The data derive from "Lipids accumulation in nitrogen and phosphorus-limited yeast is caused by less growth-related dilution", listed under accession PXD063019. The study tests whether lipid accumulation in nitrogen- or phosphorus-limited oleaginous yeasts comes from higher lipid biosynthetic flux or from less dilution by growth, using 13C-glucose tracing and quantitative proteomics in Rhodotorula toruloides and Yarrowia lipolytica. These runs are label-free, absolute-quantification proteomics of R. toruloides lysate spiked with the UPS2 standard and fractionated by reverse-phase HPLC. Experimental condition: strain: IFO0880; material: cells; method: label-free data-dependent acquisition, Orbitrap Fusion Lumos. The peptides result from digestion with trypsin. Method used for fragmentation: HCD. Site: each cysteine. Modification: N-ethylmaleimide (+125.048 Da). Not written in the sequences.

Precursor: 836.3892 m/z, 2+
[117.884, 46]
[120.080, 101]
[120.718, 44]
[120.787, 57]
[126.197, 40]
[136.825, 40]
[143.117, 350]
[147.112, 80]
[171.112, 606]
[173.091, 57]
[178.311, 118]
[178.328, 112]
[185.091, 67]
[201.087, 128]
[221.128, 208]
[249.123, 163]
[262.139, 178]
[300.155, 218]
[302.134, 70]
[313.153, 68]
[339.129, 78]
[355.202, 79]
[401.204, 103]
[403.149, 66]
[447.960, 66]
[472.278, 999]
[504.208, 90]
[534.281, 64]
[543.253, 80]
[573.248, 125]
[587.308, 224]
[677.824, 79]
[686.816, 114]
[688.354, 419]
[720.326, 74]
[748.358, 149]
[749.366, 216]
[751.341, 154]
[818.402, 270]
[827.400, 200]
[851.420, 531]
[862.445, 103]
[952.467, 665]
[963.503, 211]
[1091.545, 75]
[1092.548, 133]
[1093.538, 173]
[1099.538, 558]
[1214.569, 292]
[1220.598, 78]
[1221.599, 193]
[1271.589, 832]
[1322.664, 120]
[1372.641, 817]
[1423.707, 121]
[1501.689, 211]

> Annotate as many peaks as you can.
immonium F 120.080; a2 143.117; y1 147.112; b2 171.112; int AE-CO 173.091; int AE 201.087; int FT-CO 221.128; int FT 249.123; y2 262.139; b3 300.155; int AET 302.134; b4 401.204; int ETGN(deam) 403.149; y4 472.278; b6 573.248; y5 587.308; y12-H2O++ 677.824; y12++ 686.816; y6 688.354; b7 720.326; y13++ 751.341; precursor-H2O++ 827.400; y7 851.420; y8 952.467; y9 1099.538; y10 1214.569; y11 1271.589; y12 1372.641; y13 1501.689

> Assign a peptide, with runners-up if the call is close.
VAETGN(deam)FTYTDPIDK - very high

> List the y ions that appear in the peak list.
y1, y2, y4, y5, y6, y7, y8, y9, y10, y11, y12 and y13.

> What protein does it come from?
phosphoglucomutase (alpha-D-glucose-1,6-bisphosphate-dependent) (FGENESH: predicted gene_11.240, A0A0K3CLR6, Rhodotorula toruloides), residues 1686 to 1700; number of other genes with the same peptide: 2.

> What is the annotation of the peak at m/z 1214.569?
That's y10 at m/z 1214.569, in other words the last 10 residues (NFTYTDPIDK), charge 1+.